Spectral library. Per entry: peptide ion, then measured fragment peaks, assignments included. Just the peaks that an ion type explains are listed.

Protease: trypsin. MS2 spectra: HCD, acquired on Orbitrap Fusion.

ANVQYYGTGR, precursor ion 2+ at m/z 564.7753
136.076 (28) Imm-Y
158.093 (7) a2
169.061 (15) b2-NH3
175.119 (25) y1
186.087 (86) b2
285.156 (34) b3
390.211 (43) y4
396.186 (7) b4-NH3
413.696 (15) y7-H2O++
553.272 (42) y5
716.336 (100) y6
827.368 (15) y7-NH3
844.392 (65) y7
943.462 (17) y8
How sure: 99%

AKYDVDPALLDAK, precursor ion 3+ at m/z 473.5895
129.102 (100) y1-H2O
130.086 (34) y1-NH3
136.076 (57) Imm-Y
147.113 (64) y1
200.139 (21) b2
201.123 (25) y2-NH3
218.150 (52) y2
282.181 (12) internal PAL
298.212 (10) internal ALL
300.155 (16) internal LDA
333.176 (18) y3
342.202 (10) internal LLD
364.221 (21) y7++
413.239 (8) internal ALLD
446.262 (23) y4
478.229 (17) b4
493.192 (10) internal YDVD
510.291 (7) internal PALLD
541.333 (10) y5-H2O
559.345 (35) y5
577.300 (7) b5
630.380 (18) y6
692.323 (35) b6
727.433 (23) y7
860.421 (7) b8
How sure: 99%

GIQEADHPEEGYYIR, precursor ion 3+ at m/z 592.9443
136.076 (18) Imm-Y
143.118 (100) a2
171.112 (15) b2
175.119 (11) y1
225.097 (5) internal DH-CO
227.103 (6) internal PE
235.119 (6) internal HP
253.092 (6) internal DH
258.108 (6) internal QE
299.171 (9) b3
324.131 (6) internal ADH
451.267 (11) y3
453.173 (8) internal EADH
513.748 (15) y8++
582.276 (19) y9++
671.350 (10) y5
675.306 (18) y11++
730.820 (9) y12-H2O++
731.326 (13) y12-H2O++ isotope
739.829 (22) y12++
794.853 (26) y13-H2O++
795.347 (67) y13-NH3++
800.391 (13) y6
803.858 (24) y13++
929.426 (6) y7
1026.487 (73) y8
How sure: 99%

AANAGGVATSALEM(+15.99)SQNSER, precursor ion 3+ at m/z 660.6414
143.081 (33) b2
175.119 (40) y1
186.087 (37) internal AGG
214.118 (29) internal GGV
257.125 (48) b3
285.154 (22) internal AGGV
300.167 (24) a4
304.161 (18) y2
328.162 (87) b4
391.194 (44) y3
505.237 (38) y4
524.246 (24) b7-NH3
595.289 (22) b8-NH3
616.263 (19) y5-NH3
633.292 (36) y5
720.325 (100) y6
803.364 (39) y7-CH4SO
853.413 (21) b11-H2O
867.362 (60) y7
978.398 (21) y8-H2O
996.398 (92) y8
1045.493 (31) y9-CH4SO
1109.484 (24) y9
1203.566 (20) y11-CH4SO
1267.554 (25) y11
How sure: 99%

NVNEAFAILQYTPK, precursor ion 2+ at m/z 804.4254
120.081 (15) Imm-F
129.102 (9) y1-H2O
130.086 (5) y1-NH3
136.076 (9) Imm-Y
147.113 (7) y1
186.124 (100) a2
197.092 (4) b2-NH3
214.118 (41) b2
216.098 (7) internal NE-CO
226.082 (13) internal NE-H2O
226.155 (4) y2-H2O
242.150 (8) internal LQ
244.093 (35) internal NE
244.165 (29) y2
290.150 (4) internal AFA
297.119 (11) internal NEA-H2O
311.136 (9) b3-NH3
315.130 (32) internal NEA
327.201 (4) y3-H2O
328.162 (16) b3
345.213 (26) y3
393.177 (5) internal QYT
440.176 (6) b4-NH3
457.203 (20) b4
490.266 (6) y4-H2O
506.261 (6) internal LQYT
508.276 (13) y4
511.213 (7) b5-NH3
528.240 (8) b5
618.323 (6) y5-H2O
636.336 (16) y5
746.345 (5) b7
749.417 (32) y6
859.434 (8) b8
862.502 (25) y7
933.540 (31) y8
1080.608 (48) y9
1083.541 (5) b10-NH3
1151.643 (32) y10
1280.685 (12) y11
1281.686 (12) y11 isotope
1394.731 (26) y12
How sure: 99%

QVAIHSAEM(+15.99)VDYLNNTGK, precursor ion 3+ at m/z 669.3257
129.102 (43) y1-H2O
136.076 (64) Imm-Y
147.113 (19) y1
200.139 (64) a2
204.134 (22) y2
228.133 (29) b2
229.093 (14) internal NN
277.085 (20) internal EM(+15.99)
305.181 (17) y3
309.671 (19) b6-H2O++
409.712 (53) b8-H2O++
419.224 (32) y4
425.178 (13) internal HSAE
483.227 (66) b9-H2O++
483.729 (73) b9-H2O++ isotope
492.236 (14) b9++
516.241 (18) y5-NH3
532.285 (18) b5-NH3
533.264 (74) y5
585.774 (14) y10++
590.273 (50) b11-H2O++
619.315 (12) b6-NH3
646.351 (53) y6
663.318 (27) precursor-H2O+++
663.656 (37) precursor-NH3+++
690.357 (22) b7-NH3
785.377 (19) b14-H2O++
797.860 (13) y14++
798.362 (18) y14++ isotope
809.415 (69) y7
818.413 (17) b8-H2O
819.399 (65) b8-NH3
889.911 (17) y16++
924.440 (100) y8
966.434 (53) b9-NH3
1023.511 (20) y9
1024.516 (24) y9 isotope
1180.525 (16) b11-NH3
How sure: 99%